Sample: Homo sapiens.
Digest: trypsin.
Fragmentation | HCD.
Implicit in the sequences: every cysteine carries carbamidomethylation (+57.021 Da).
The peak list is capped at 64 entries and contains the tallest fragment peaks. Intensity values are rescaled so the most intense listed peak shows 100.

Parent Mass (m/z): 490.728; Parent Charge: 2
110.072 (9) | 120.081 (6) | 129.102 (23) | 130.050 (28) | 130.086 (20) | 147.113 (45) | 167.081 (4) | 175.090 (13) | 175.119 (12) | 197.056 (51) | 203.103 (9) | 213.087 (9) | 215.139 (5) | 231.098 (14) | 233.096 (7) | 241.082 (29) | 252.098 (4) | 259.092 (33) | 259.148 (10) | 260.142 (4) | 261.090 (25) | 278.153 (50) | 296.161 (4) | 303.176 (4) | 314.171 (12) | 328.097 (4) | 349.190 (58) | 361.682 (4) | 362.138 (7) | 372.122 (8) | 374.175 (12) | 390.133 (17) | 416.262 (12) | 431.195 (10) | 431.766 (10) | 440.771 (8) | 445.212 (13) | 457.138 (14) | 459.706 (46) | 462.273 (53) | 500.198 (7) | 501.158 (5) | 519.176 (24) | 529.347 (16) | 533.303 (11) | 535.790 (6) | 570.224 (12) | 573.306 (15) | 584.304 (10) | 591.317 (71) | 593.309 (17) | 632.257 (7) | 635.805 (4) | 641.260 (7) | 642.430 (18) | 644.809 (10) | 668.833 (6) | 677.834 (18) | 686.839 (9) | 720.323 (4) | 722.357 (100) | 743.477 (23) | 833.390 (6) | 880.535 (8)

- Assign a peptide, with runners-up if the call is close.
  Q(+0.98)EMELAMK, confident

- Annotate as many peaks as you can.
  129.102 → y1-H2O
130.086 → y1-NH3
147.113 → y1
231.098 → a2
233.096 → internal-EM-CO
241.082 → b2-H2O
259.092 → b2
260.142 → y2-H2O
261.090 → internal-EM
278.153 → y2
296.161 → y5^2+
314.171 → internal-ELA
349.190 → y3
361.682 → y6^2+
362.138 → a3
372.122 → b3-H2O
374.175 → internal-MEL
390.133 → b3
445.212 → internal-MELA
462.273 → y4
519.176 → b4
573.306 → y5-H2O
591.317 → y5
632.257 → b5
722.357 → y6
833.390 → y7-H2O

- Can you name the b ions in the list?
  b2, b3, b4 and b5.

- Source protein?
  Protein RUFY3 (RUFY3, Q7L099), residues 371 to 378.